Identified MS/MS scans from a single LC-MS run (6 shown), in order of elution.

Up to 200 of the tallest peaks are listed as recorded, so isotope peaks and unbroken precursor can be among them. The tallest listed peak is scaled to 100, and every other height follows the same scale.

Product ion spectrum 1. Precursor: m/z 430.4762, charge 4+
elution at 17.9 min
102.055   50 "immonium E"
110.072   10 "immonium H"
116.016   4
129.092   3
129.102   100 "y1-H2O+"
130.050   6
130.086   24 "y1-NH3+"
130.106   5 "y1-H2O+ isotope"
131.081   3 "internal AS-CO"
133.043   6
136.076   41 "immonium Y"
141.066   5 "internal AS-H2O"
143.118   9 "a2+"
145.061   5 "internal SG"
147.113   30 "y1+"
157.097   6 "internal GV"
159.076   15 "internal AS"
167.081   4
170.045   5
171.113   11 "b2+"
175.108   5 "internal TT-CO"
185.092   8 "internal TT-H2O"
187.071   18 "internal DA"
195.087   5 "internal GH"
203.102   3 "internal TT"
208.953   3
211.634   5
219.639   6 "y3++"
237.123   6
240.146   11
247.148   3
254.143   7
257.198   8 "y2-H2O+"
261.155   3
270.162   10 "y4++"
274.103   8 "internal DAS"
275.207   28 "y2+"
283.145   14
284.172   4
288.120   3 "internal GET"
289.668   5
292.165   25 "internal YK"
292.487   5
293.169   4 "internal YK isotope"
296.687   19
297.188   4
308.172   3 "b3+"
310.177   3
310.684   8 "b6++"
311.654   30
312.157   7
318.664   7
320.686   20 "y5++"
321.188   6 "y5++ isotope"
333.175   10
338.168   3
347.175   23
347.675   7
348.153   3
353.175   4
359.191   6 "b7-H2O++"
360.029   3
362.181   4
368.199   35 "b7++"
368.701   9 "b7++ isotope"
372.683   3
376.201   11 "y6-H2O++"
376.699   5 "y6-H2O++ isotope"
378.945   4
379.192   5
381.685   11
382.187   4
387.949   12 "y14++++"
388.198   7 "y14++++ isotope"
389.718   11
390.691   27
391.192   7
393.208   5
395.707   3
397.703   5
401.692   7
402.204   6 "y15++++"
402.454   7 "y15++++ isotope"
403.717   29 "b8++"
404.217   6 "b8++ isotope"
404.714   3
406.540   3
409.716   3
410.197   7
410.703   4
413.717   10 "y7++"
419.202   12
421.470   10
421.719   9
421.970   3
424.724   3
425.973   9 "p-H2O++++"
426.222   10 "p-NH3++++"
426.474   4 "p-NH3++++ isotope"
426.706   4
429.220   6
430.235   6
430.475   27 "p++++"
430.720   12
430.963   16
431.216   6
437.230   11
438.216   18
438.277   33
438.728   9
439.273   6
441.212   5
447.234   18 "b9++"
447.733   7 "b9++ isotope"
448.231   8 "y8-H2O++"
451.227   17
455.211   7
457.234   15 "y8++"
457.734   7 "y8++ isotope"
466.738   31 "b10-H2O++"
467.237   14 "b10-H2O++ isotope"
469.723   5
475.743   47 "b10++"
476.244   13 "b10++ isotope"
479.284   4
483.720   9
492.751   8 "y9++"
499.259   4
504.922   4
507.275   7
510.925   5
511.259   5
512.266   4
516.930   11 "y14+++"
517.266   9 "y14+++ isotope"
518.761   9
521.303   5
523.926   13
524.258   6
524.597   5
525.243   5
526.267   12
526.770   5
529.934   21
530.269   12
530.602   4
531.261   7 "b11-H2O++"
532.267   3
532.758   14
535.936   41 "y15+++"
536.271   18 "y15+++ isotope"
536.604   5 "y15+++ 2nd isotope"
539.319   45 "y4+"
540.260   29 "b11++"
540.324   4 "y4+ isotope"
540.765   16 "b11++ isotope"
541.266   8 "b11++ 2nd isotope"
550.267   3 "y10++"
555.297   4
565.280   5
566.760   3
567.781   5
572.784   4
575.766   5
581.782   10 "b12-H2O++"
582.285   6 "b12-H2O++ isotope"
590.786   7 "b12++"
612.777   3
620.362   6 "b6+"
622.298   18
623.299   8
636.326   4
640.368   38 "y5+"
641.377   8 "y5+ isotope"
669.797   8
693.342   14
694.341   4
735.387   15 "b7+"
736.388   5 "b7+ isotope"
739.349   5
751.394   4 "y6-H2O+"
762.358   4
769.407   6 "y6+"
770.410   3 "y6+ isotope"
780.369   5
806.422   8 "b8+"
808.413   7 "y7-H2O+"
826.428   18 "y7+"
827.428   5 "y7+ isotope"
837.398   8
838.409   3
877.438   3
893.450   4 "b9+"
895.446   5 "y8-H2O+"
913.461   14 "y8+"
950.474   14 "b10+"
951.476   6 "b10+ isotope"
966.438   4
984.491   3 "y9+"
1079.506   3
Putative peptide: LGHRGVDASGETTYKK (confidence 0.99)
Monoisotopic mass: 1717.8747 Da | Matched intensity: 61% | Bonds covered: 13 of 15 | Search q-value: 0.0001

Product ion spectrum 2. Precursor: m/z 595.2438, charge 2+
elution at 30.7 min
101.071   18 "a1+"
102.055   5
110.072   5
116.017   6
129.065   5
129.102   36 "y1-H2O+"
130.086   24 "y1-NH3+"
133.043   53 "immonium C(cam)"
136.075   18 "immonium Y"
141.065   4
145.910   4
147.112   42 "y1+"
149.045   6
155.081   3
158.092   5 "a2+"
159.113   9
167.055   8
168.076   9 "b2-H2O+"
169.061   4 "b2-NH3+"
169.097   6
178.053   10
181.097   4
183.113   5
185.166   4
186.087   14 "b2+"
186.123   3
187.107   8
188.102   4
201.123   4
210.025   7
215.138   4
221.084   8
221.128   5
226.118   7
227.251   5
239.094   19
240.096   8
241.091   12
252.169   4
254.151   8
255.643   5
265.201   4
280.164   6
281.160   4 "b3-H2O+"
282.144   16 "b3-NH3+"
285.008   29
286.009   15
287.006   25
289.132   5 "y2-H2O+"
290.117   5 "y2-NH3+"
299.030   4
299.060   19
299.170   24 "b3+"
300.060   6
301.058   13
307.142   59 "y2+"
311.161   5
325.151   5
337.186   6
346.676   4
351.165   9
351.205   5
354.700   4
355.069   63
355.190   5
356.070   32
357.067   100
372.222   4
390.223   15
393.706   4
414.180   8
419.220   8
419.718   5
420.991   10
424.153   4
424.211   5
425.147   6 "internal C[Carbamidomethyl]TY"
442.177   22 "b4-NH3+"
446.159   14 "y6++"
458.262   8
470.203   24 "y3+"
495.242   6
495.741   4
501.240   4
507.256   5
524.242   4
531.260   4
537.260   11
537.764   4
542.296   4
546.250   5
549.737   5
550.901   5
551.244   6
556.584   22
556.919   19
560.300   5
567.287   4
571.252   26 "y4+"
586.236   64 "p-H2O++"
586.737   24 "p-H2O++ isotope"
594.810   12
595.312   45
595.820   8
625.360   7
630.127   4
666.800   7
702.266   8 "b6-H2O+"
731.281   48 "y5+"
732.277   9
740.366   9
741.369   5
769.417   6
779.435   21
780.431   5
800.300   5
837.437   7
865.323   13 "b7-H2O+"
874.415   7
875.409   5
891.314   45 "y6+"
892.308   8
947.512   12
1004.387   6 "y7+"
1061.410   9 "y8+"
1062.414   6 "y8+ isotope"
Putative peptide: QGLC[Carbamidomethyl]C[Carbamidomethyl]TYC[Carbamidomethyl]K (confidence 0.99)
Monoisotopic mass: 1188.4726 Da | Matched intensity: 41% | Bonds covered: 8 of 8 | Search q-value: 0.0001

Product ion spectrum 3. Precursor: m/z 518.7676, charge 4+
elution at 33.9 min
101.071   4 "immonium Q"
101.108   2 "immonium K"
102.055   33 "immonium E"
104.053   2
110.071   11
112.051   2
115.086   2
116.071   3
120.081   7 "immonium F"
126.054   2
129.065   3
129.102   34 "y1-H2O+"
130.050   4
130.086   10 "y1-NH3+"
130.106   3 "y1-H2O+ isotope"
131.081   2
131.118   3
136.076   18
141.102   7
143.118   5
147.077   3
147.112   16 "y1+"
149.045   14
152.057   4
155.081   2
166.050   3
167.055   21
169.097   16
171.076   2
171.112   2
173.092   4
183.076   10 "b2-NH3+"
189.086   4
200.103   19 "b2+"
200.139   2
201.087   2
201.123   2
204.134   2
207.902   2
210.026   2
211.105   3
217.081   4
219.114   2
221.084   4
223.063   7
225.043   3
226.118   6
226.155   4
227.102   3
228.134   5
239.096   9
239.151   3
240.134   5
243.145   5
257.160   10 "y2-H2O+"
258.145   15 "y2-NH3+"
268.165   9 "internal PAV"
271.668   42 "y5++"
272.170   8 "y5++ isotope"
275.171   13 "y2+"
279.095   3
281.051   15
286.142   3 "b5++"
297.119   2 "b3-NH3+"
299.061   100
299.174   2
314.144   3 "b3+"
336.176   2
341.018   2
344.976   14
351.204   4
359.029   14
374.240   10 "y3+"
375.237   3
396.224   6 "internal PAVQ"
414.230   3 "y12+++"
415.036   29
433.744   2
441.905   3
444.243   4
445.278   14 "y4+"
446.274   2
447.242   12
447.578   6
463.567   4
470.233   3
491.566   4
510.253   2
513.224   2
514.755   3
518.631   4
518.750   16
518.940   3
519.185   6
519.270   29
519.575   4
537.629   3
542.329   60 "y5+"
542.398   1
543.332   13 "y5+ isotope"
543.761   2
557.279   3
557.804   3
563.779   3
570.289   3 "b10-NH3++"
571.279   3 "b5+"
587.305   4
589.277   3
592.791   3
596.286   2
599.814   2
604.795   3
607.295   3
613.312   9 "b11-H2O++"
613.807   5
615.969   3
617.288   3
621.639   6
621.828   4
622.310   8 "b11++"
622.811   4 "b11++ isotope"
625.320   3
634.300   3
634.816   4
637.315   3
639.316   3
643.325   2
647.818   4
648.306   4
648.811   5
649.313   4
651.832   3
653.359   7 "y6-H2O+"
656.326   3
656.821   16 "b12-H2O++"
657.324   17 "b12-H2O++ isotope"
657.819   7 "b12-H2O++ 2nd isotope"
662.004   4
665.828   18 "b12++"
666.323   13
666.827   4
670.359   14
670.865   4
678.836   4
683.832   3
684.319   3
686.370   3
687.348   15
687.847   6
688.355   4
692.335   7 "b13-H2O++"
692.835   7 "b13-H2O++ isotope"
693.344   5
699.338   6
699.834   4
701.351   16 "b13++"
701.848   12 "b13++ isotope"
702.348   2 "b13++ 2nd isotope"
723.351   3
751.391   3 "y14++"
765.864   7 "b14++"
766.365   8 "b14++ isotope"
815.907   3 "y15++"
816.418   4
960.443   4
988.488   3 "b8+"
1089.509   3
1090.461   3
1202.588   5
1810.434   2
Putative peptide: AQNKENFRPASSAEPAVQK (confidence 0.99)
Monoisotopic mass: 2071.0447 Da | Matched intensity: 41% | Bonds covered: 14 of 18 | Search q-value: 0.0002

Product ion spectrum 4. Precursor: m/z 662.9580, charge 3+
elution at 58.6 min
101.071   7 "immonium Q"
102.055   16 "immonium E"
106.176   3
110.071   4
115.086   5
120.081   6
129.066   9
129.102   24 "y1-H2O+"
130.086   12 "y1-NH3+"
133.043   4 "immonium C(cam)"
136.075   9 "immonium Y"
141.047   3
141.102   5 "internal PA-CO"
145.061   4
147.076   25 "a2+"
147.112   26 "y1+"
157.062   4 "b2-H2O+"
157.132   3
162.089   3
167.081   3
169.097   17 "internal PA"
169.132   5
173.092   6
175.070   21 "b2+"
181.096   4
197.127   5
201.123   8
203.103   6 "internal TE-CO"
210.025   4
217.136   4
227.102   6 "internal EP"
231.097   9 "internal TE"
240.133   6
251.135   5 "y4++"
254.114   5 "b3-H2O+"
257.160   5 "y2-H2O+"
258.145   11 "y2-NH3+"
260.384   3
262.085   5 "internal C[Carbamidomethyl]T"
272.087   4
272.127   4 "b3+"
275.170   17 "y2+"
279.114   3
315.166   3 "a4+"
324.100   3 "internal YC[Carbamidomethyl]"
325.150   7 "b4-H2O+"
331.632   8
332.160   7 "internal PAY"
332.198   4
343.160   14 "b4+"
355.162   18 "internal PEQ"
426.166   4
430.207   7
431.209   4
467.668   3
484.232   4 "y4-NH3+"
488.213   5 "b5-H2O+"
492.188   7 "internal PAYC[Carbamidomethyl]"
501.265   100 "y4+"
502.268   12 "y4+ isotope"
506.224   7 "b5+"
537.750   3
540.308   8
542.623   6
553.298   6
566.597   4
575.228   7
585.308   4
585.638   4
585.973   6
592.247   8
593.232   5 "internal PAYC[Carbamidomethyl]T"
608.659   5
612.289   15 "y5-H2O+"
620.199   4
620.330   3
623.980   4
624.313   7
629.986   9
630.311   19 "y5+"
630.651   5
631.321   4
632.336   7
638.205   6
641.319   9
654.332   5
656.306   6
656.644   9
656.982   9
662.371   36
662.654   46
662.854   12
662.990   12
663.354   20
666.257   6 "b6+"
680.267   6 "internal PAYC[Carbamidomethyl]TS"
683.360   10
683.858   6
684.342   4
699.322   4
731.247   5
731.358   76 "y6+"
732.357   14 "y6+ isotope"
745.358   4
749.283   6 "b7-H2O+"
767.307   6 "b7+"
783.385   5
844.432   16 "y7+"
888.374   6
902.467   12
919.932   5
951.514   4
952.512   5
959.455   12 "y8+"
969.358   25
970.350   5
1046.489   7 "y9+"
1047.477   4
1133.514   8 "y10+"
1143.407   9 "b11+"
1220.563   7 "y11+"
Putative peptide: SSPAYC[Carbamidomethyl]TSSSDITEPEQK (confidence 0.99)
Monoisotopic mass: 1985.8524 Da | Matched intensity: 56% | Bonds covered: 15 of 17 | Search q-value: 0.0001

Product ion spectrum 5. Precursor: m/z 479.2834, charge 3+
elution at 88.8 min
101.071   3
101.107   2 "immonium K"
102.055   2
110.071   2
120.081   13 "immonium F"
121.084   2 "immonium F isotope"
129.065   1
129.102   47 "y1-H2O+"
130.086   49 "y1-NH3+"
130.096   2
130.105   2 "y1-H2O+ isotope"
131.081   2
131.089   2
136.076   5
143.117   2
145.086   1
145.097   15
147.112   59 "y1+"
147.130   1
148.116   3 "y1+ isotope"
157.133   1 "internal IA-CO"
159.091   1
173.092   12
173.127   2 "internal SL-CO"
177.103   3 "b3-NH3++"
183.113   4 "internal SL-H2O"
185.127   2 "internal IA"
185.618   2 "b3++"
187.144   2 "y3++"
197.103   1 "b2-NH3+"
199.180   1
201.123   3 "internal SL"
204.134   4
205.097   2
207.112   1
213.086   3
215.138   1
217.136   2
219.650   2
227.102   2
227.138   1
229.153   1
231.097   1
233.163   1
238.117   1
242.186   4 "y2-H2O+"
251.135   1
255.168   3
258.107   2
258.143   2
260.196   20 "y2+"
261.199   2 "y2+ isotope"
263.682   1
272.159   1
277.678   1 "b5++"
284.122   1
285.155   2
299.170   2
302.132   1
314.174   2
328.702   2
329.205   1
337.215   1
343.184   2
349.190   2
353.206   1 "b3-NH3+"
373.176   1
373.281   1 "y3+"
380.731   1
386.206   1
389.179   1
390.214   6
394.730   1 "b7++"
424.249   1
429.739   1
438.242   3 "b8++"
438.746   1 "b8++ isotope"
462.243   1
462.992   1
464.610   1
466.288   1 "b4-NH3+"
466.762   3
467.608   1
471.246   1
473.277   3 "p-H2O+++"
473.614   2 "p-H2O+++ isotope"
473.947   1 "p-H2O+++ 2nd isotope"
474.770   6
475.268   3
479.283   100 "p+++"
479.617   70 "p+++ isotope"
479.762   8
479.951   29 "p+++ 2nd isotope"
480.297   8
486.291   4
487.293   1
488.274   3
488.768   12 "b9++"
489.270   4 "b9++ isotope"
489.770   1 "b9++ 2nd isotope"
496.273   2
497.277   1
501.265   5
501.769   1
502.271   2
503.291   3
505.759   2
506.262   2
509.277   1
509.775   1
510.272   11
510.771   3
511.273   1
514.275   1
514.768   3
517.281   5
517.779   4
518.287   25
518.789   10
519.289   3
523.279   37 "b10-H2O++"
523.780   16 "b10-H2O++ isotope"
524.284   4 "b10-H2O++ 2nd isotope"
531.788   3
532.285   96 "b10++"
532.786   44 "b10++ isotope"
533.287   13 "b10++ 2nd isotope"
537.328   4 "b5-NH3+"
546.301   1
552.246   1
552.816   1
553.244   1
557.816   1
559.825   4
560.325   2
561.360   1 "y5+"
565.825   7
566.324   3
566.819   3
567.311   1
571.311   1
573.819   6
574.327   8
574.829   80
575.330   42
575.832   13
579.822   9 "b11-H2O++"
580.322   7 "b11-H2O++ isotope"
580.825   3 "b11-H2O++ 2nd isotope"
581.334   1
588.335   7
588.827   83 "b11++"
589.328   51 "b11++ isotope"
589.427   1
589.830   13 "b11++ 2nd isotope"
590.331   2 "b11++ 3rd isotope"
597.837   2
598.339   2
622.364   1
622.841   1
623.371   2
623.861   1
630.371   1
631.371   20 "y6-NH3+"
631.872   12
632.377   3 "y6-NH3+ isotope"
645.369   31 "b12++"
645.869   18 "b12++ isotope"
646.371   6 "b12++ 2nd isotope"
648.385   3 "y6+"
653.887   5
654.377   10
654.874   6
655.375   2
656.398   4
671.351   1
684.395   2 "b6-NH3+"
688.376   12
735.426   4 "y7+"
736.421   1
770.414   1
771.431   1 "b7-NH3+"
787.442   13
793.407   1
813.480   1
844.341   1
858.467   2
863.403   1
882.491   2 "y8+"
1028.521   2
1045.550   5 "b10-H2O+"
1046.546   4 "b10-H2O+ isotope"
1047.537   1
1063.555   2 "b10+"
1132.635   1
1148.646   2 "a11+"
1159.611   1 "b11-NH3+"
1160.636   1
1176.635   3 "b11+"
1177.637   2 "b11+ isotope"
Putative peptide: GRRIAFSSTSLLK (confidence 0.99)
Monoisotopic mass: 1434.8307 Da | Matched intensity: 64% | Bonds covered: 9 of 12 | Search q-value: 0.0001
Looks chimeric with: TAVNALWGK, 2+, precursor 480.27. Ions: b2+ 173.092, y2+ 204.134, b3+ 272.159, y3+ 390.214, y6+ 688.376, y7+ 787.442

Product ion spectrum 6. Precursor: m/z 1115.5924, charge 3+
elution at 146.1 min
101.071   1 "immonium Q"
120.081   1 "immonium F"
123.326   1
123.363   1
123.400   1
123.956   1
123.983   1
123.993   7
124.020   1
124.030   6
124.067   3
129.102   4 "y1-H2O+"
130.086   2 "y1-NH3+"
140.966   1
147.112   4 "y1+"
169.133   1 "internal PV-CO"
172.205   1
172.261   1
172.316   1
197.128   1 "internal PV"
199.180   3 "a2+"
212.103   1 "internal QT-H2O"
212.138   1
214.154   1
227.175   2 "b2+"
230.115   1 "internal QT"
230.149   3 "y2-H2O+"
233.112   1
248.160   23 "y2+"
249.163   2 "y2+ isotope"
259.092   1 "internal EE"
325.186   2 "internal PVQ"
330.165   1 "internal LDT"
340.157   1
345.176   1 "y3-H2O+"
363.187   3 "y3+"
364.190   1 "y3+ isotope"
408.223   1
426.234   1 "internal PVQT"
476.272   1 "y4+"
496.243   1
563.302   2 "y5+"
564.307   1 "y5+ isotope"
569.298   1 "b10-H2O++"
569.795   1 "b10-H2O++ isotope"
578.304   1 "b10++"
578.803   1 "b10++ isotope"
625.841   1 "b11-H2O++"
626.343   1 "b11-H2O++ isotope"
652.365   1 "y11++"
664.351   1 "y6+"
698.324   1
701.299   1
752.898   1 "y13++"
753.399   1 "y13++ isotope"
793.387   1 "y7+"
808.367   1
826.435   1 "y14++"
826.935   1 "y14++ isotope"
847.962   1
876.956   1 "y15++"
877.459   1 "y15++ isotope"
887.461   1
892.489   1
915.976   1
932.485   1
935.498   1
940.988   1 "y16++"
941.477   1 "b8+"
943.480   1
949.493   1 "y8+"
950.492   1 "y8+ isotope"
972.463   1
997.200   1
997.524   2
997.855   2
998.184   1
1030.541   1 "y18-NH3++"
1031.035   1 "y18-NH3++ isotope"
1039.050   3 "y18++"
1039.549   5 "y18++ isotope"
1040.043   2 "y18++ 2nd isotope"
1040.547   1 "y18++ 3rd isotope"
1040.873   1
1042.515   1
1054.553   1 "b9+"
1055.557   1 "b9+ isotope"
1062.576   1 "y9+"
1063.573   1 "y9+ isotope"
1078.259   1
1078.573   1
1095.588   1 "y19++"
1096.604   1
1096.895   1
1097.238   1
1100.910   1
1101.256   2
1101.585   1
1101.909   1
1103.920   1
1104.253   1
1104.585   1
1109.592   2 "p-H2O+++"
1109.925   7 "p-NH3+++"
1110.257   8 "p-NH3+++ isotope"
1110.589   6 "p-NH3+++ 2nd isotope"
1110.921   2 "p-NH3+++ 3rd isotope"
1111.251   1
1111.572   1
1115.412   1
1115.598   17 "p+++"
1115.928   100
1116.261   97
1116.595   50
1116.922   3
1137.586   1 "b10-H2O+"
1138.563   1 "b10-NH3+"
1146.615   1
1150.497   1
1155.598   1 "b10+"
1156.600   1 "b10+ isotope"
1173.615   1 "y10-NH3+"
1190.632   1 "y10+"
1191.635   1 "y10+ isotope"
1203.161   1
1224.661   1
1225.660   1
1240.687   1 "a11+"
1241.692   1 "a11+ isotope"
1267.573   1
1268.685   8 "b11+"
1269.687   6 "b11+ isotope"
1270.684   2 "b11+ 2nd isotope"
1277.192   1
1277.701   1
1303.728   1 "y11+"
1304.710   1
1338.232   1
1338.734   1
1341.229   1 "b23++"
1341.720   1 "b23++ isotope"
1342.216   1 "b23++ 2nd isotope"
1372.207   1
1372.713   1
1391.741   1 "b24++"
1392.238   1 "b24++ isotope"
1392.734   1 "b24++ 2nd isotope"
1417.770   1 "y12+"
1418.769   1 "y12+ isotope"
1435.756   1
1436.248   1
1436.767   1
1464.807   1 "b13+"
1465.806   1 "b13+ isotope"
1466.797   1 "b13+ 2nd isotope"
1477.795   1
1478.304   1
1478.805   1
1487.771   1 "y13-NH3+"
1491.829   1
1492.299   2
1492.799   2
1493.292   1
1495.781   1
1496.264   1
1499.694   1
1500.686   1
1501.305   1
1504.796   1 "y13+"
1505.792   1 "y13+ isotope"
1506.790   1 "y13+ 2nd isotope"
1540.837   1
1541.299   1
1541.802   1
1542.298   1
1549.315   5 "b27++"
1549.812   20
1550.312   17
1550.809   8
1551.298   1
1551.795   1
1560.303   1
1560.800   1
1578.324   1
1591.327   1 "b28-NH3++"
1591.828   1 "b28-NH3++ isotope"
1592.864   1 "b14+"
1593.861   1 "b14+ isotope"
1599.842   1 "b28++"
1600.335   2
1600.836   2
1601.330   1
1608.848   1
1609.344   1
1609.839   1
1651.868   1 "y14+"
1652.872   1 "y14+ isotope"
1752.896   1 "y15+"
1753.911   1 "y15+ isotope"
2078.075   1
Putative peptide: LLEGEENRITIPVQTFSNLQIRETSLDTK (confidence 0.99)
Monoisotopic mass: 3343.7623 Da | Matched intensity: 32% | Bonds covered: 21 of 28 | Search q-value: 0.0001

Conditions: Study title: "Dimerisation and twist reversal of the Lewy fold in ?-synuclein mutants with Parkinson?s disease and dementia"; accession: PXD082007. Derived from Homo sapiens. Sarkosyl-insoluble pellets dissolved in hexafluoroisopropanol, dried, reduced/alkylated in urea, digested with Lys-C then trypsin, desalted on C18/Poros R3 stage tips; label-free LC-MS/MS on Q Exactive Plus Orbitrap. Sample conditions: material: brain; extract: sarkosyl-insoluble fraction; method: label-free LC-MS/MS, Q Exactive Plus. Proteolysis was carried out with trypsin. Fragmentation | HCD.